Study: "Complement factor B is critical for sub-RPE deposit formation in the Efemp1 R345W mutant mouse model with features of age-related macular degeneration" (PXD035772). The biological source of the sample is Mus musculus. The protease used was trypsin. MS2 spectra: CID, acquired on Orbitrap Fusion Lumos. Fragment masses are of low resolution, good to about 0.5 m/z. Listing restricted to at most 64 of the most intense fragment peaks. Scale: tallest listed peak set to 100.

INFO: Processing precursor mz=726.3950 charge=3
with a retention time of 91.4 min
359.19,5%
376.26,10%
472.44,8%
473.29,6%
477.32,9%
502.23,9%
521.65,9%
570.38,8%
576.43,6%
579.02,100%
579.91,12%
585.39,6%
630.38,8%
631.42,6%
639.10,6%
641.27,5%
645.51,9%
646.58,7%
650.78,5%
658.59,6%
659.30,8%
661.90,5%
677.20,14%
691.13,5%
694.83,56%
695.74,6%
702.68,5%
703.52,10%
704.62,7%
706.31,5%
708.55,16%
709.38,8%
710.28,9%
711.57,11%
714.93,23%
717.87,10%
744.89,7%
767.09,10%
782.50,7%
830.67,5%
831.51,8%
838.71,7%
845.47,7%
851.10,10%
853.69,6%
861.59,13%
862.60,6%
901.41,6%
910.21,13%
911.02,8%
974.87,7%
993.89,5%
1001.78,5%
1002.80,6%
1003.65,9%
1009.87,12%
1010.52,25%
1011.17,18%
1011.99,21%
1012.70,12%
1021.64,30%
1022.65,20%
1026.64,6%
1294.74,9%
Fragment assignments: y1+ +K[TMT6plex] (376.26) | y2+ +T (477.32) | y3+ +V (576.43) | y4+ +T (677.20) | y6+ +PS (861.59) | y7+ +C[Carbamidomethyl] (1021.64) | y13++ (853.69) | y14++ +L (910.21) | b1+ +[TMT6plex]-E (359.19) | b2+ +L (472.44) | b3+ +L (585.39) | b7++ (521.65) | b8++ +D (579.02) | b13++ (851.10) | b9++ or y4-H2O+ (659.30) | y6+ isotope (862.60) | y7+ isotope (1022.65)
Top hit: [TMT6plex]-ELLANRDDC[Carbamidomethyl]PSTVTK[TMT6plex] [99%]
Modifications: a TMT 6/10/11-plex tag on the N-terminus, carbamidomethylation on C9 and a TMT 6/10/11-plex tag on K15 | Formula: C86[13C]8H159N23[15N]2O31S | Precursor mass error: +3.1 ppm | Share of listed intensity explained: 37% | Taxon: Mus musculus | Measured neutral mass: 2176.163 Da